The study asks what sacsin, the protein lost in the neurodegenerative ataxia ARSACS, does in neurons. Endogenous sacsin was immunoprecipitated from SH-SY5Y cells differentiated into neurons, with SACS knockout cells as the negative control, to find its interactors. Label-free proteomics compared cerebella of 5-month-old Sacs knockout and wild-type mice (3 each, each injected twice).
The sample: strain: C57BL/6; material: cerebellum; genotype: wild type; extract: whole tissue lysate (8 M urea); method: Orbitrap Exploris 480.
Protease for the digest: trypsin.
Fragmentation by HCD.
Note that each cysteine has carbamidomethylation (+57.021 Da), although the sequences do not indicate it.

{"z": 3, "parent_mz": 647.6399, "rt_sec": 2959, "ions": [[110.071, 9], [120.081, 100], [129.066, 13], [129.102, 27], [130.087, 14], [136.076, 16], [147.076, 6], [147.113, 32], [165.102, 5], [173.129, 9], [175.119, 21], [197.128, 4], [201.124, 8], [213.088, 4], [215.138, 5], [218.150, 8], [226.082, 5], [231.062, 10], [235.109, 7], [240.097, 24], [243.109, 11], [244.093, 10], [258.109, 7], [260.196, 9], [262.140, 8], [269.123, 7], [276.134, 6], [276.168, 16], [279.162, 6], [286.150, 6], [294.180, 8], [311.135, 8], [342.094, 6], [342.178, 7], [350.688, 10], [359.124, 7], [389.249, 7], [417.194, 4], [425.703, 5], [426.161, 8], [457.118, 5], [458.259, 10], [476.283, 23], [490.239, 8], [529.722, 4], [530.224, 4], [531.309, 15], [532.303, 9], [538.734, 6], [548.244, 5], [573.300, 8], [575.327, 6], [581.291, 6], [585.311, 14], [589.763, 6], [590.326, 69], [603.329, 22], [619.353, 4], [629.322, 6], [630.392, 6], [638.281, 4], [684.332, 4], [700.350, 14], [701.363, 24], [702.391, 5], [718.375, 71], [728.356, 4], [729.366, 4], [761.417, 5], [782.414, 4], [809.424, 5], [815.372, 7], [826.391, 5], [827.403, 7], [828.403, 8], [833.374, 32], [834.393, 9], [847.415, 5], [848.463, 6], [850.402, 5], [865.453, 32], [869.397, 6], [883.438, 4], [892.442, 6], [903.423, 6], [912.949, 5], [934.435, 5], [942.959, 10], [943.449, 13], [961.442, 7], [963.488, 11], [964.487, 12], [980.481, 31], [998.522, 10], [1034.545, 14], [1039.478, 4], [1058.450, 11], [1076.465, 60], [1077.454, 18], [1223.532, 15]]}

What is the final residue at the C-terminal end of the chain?
Arginine, R.

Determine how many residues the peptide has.
Length: 16 residues.

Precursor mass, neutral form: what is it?
From (m/z − 1.00728) × 3 we get 1939.898 Da.

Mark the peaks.
ion	m/z
y1 +R	175.119
y2 +T	276.168
y3 +L	389.249
y4 +S	476.283
y5 +N	590.326
y6 +Q	718.375
y7 +F	865.453
y8 +D	980.481
y14 2+	828.403
b2 +ER	286.150
b4 +FG	490.239
b5 +I	603.329
b7 +DD	833.374
b7 2+	417.194
b8 +Q	961.442
b9 +D	1076.465
b9 2+	538.734
b10 +F	1223.532
y5-NH3	573.300
y6-NH3	701.363
y6-H2O 2+	350.688
b2-NH3	269.123
b5-H2O	585.311
b6-H2O	700.350
b7-H2O	815.372
b9-H2O	1058.450
b9-H2O 2+	529.722
b9-NH3 2+	530.224
a5	575.327
int(SL-CO)	173.129
int(LT-H2O)	197.128
int(SL)	201.124
int(LT)	215.138
int(DD)	231.062
int(QN)	243.109
int(DQ)	244.093
int(FQ)	276.134
F immonium	120.081

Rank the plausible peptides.
ERFGIDDQDFQNSLTR (99%)

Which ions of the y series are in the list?
y1, y2, y3, y4, y5, y6, y7, y8 and y14.

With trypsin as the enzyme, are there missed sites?
1, located after R2.

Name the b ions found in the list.
b2, b4, b5, b7, b8, b9 and b10.

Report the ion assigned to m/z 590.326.
m/z 590.326: y5, the last 5 residues (NSLTR), charge 1+.